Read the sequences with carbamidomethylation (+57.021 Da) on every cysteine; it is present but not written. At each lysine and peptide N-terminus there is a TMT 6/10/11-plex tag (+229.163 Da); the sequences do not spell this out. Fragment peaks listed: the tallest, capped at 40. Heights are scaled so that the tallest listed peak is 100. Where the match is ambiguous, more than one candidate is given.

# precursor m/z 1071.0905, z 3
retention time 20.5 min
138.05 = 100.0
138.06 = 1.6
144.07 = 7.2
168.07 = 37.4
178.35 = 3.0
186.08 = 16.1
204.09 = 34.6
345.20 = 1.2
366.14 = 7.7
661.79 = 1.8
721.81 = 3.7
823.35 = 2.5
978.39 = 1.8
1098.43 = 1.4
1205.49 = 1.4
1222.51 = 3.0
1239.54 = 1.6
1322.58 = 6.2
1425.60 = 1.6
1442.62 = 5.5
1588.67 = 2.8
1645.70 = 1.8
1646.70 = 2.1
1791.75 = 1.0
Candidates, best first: no reliable match
Observed mass: 3210.250 Da

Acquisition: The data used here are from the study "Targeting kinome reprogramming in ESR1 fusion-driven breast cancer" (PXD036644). Organisms in this study: Homo sapiens and Mus musculus. Experimental condition: material: patient-derived xenograft tumor; clinical group: ER-positive breast cancer; fraction: 04. Digestion protease: trypsin. The peptide ions were fragmented by HCD; the mass spectrometer was LTQ Orbitrap.